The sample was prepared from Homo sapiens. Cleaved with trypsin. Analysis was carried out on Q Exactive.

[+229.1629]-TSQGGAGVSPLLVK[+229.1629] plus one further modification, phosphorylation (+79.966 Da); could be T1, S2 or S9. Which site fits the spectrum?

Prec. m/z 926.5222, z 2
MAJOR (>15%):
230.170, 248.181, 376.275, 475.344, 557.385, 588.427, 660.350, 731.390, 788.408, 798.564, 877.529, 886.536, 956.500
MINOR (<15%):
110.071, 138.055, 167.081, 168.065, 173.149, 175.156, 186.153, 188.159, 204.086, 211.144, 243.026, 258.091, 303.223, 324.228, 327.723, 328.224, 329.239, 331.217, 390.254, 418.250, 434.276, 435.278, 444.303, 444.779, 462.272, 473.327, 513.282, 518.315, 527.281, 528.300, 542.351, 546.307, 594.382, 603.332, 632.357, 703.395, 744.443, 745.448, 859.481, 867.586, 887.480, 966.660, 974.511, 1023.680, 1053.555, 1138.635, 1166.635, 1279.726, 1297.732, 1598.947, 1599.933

[+229.1629]-TSQGGAGVS[+79.9663]PLLVK[+229.1629], modified at S9. Judged by b5 at 660.350, b6 at 731.390 and b7 at 788.408, the fit is to S9 and not to S2. Evidence: b5 at 660.350, b6 at 731.390 and b7 at 788.408. Fits S9. Does not fit T1.

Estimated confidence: very high, 99%
Fragment assignments: 376.275 [y1]; 475.344 [y2]; 588.427 [y3]; 798.564 [y5]; 331.217 [b1]; 418.250 [b2]; 546.307 [b3]; 603.332 [b4]; 660.350 [b5]; 731.390 [b6]; 788.408 [b7]; 887.480 [b8]; 867.586 [y6-H3PO4]; 966.660 [y7-H3PO4]; 1023.680 [y8-H3PO4]; 528.300 [b3-H2O]; 956.500 [b9-H3PO4]; 1053.555 [b10-H3PO4]; 1166.635 [b11-H3PO4]; 1279.726 [b12-H3PO4]; 303.223 [a1]; 390.254 [a2]; 518.315 [a3]; 632.357 [a5]; 703.395 [a6]; 859.481 [a8]; 877.529 [precursor-H3PO4^2]; 211.144 [int(PL)]; 324.228 [int(PLL)]; 230.170 [cleaved tag]